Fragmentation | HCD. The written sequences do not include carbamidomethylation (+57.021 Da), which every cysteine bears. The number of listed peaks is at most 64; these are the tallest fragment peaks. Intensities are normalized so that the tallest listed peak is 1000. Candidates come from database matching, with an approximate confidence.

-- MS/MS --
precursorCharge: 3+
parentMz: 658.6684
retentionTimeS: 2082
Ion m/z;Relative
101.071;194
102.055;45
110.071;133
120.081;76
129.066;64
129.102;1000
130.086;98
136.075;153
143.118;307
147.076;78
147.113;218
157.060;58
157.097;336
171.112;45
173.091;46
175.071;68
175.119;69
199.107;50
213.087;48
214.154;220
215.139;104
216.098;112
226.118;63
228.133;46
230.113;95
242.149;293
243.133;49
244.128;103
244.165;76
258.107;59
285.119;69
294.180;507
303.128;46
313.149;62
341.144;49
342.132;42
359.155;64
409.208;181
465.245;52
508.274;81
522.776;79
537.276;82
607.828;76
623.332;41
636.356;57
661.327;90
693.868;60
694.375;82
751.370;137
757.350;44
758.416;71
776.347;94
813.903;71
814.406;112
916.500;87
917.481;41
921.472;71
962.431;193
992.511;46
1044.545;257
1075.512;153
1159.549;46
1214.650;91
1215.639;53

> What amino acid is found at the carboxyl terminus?
K, lysine.

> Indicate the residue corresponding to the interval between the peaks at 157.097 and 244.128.
It works out to 87.031, which fits serine (S) (residue mass 87.032).

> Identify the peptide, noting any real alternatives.
1. GVSSQETAGIGASAHLVN(+0.98)FK (99%)

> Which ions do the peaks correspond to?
[(147.113, "y1"), (294.180, "y2"), (409.208, "y3"), (508.274, "y4"), (758.416, "y6"), (1044.545, "y10"), (522.776, "y10^2"), (1214.650, "y12"), (607.828, "y12^2"), (693.868, "y14^2"), (157.097, "b2"), (244.128, "b3"), (130.086, "y1-NH3"), (813.903, "y16-NH3^2"), (226.118, "b3-H2O"), (313.149, "b4-H2O"), (129.102, "a2"), (129.066, "int. AG"), (143.118, "int. GI-CO"), (147.076, "int. SS-CO"), (157.060, "int. SS-H2O"), (171.112, "int. GI"), (173.091, "int. TA"), (175.071, "int. SS"), (216.098, "int. SQ"), (228.133, "int. GIG"), (230.113, "int. TAG"), (242.149, "int. AGI"), (258.107, "int. QE"), (285.119, "int. SSQ-H2O"), (303.128, "int. SSQ"), (341.144, "int. QET-H2O"), (359.155, "int. QET"), (465.245, "int. HLVN(+0.98)"), (101.071, "immonium Q"), (102.055, "immonium E"), (110.071, "immonium H"), (120.081, "immonium F"), (694.375, "y14^2 iso1"), (814.406, "y16-NH3^2 iso1")]

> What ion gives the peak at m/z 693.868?
The signal at m/z 693.868 corresponds to y14^2, namely the last 14 residues (TAGIGASAHLVNFK), charge 2+.

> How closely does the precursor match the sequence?
Theoretical m/z 658.6691; mass error -1.0 ppm.

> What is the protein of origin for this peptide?
Nicotinamide phosphoribosyltransferase (NAMPT, P43490), residues 197 to 216.